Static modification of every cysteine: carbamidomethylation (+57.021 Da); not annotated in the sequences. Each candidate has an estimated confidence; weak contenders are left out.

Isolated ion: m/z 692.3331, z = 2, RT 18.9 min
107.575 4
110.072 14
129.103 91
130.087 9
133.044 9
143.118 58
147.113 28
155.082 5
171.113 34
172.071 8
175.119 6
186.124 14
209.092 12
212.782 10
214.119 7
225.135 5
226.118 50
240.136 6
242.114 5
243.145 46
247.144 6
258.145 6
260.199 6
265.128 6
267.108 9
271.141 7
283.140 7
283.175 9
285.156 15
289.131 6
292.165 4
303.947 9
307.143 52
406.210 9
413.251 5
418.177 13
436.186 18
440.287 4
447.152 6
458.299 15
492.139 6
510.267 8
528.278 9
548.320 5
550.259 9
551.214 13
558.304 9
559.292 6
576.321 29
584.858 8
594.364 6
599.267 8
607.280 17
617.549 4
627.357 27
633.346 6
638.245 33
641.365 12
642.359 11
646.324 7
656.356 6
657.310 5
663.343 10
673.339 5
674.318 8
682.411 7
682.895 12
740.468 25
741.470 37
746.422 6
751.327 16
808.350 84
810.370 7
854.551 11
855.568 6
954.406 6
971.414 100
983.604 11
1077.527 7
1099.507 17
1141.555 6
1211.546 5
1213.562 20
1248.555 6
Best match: AVNKYGISDECK, secure
Modifications: only the fixed ones | Share of listed intensity explained: 58% | Backbone bonds with an ion: 10 of 11 | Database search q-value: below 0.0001 | From protein: Titin (Ttn, A2ASS6) | Protein positions: 17364-17375 | Taxon: Mus musculus | Observed mass: 1382.652 Da | Residues whose order the peaks leave open: A1-V2
Fragment ions: y1-H2O at 129.103, y1-NH3 at 130.087, immonium C(cam) at 133.044, a2 at 143.118, y1 at 147.113, b2 at 171.113, int GIS-H2O at 240.136, int NK at 243.145, int GIS at 258.145, b3 at 285.156, y2-H2O at 289.131, int KY at 292.165, y2 at 307.143, int NKY at 406.210, b4 at 413.251, y3-H2O at 418.177, y3 at 436.186, int SDEC at 492.139, y9++ at 550.259, y4 at 551.214, b5-H2O at 558.304, b5-NH3 at 559.292, y10++ at 607.280, y5 at 638.245, b7 at 746.422, y6 at 751.327, y7 at 808.350, y8 at 971.414, b10 at 1077.527, y9 at 1099.507, y10 at 1213.562
Likely co-fragmented peptide: VNGKELPGKPTIK/2 at m/z 690.92, with b2 at 214.119, y2 at 260.199, b3 at 271.141, y4 at 458.299, b5 at 528.278, b6 at 641.365, y7 at 740.468

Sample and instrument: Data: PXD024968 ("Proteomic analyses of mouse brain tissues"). The sample analysed here came from Mus musculus. Cleavage enzyme: trypsin. Note that the data were acquired on Q Exactive HF with HCD fragmentation.